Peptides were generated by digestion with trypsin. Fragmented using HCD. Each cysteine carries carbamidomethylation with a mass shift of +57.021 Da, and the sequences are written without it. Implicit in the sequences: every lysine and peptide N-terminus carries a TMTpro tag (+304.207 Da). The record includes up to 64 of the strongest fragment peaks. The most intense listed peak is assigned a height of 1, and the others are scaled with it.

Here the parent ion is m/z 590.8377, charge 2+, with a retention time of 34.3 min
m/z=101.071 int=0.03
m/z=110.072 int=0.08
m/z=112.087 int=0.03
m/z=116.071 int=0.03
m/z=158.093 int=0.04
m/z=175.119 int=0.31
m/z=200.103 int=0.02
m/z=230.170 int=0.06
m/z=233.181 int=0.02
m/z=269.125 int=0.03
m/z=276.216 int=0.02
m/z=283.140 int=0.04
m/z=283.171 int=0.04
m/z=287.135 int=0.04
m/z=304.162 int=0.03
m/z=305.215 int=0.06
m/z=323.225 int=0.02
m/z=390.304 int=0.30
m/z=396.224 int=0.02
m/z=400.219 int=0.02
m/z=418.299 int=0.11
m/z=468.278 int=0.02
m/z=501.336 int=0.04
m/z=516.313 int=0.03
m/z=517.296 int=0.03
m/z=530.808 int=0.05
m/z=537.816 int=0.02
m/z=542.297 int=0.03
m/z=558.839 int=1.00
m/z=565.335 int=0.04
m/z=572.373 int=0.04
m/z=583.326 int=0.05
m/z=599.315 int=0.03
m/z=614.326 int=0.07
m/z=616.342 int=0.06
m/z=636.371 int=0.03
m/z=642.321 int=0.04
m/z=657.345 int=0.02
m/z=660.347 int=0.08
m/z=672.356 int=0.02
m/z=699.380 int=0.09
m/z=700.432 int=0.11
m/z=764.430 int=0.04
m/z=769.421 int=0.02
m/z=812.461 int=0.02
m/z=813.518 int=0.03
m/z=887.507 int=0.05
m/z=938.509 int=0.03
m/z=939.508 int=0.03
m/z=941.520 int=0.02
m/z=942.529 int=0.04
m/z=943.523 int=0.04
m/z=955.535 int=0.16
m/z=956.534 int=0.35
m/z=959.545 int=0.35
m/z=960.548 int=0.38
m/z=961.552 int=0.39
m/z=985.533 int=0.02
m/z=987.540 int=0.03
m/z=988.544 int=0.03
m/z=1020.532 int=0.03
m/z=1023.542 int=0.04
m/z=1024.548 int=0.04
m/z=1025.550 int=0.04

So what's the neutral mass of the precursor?
1179.661 Da. Working: subtract the proton mass 1.00728 from the m/z, then multiply by 2.

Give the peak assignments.
101.071 imm(Q), 112.087 imm(R-NH3), 158.093 y1-NH3, 175.119 y1, 287.135 y2-NH3, 304.162 y2, 305.215 intact tag, 390.304 a1, 400.219 y3-NH3, 418.299 b1, 501.336 b2-CH4SO, 558.839 prec-CH4SO++, 565.335 b2, 572.373 b3-CH4SO, 599.315 y5-NH3, 616.342 y5, 636.371 b3, 699.380 y6-CH4SO, 700.432 b4-CH4SO, 764.430 b4, 813.518 b5-CH4SO, 988.544 b6-H2O

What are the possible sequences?
IM(+15.99)AQIER
Confidence: 99%
Close rivals: -